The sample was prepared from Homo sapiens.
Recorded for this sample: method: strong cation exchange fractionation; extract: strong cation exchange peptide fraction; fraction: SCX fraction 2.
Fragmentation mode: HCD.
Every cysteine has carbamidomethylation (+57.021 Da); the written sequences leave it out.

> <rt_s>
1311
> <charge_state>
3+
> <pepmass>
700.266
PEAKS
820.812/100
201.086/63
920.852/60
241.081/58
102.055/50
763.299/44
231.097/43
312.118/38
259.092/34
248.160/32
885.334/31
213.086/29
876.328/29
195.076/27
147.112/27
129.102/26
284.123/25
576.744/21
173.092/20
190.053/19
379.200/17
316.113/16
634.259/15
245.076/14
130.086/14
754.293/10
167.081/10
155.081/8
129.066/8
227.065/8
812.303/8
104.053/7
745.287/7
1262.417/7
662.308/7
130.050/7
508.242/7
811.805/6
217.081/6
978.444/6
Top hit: EEAEDEEDDRDEEEMTK, secure, 99%
Chemical formula: C80H123N21O43S
Intensity explained: 83%
Species: Homo sapiens
Order not fixed by the main ion series: D9-E13
Peaks accounted for: 820.812: y13 2+, 201.086: internal EA, 920.852: y15 2+, 241.081: b2-H2O, 102.055: a1, 763.299: y12 2+, 231.097: a2, 312.118: b3-H2O, 259.092: b2, 248.160: y2, 885.334: y14 2+, 876.328: y14-H2O 2+, 147.112: y1, 129.102: y1-H2O, 576.744: y9 2+, 173.092: internal EA-CO, 379.200: y3, 316.113: internal AED, 634.259: y10 2+, 245.076: internal ED, 130.086: y1-NH3, 754.293: y12-H2O 2+, 227.065: internal ED-H2O, 812.303: y13-NH3 2+, 104.053: immonium M, 508.242: y4, 811.805: y13-H2O 2+, 217.081: internal ED-CO